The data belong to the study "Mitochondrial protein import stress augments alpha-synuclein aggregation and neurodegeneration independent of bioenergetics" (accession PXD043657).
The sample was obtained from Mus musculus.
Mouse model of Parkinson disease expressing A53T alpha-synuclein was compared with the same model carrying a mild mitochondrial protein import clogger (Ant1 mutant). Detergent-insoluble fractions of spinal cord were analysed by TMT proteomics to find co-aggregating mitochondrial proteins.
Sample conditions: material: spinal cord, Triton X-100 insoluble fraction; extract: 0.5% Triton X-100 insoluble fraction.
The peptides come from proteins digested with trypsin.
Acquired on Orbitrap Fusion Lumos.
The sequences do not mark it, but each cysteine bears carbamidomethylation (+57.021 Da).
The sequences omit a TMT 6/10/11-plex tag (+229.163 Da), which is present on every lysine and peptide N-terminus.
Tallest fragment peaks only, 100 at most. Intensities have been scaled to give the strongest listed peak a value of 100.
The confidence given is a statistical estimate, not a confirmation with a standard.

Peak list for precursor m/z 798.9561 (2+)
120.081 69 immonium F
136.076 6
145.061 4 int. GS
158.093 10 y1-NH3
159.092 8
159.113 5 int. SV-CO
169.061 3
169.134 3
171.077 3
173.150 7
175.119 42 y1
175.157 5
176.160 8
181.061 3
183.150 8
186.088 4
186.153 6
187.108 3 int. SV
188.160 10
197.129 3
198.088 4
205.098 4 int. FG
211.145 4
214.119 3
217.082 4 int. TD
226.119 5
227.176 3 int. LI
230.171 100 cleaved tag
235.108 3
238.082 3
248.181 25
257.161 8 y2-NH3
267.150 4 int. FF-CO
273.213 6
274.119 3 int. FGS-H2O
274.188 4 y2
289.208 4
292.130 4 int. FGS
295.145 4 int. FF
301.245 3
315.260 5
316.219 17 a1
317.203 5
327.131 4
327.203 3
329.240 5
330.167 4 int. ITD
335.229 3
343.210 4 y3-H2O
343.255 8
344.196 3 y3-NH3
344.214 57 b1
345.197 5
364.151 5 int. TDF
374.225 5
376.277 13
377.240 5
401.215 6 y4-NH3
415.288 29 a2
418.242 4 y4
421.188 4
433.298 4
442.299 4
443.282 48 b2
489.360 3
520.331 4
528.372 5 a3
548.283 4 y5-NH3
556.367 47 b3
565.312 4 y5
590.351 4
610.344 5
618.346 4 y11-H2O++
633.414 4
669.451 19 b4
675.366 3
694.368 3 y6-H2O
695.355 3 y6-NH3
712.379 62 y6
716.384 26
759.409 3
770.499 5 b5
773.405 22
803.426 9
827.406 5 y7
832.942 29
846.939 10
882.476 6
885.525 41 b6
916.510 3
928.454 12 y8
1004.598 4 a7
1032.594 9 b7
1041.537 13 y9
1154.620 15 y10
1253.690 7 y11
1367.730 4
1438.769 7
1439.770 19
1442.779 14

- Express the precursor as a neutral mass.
  Neutral mass = 2 × (m/z − 1.00728) = 1595.898 Da.

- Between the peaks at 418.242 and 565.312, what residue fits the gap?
  Between the peaks lies a gap of 147.070, matching phenylalanine (F), for which the residue mass is 147.068.

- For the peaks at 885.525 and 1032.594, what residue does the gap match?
  The residue matching the gap of 147.069 is phenylalanine (F), residue mass 147.068.

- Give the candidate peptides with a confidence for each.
  1) NVLITDFFGSVR, very high

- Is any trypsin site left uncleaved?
  None.

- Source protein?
  GPI-anchor transamidase (Pigk, Q9CXY9), residues 297 to 308.

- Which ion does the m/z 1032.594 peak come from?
  The ion at m/z 1032.594 is b7, corresponding to the first 7 residues (NVLITDF), charge 1+.

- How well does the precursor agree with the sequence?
  Using the theoretical m/z of 798.9510, one obtains an error of +6.4 ppm.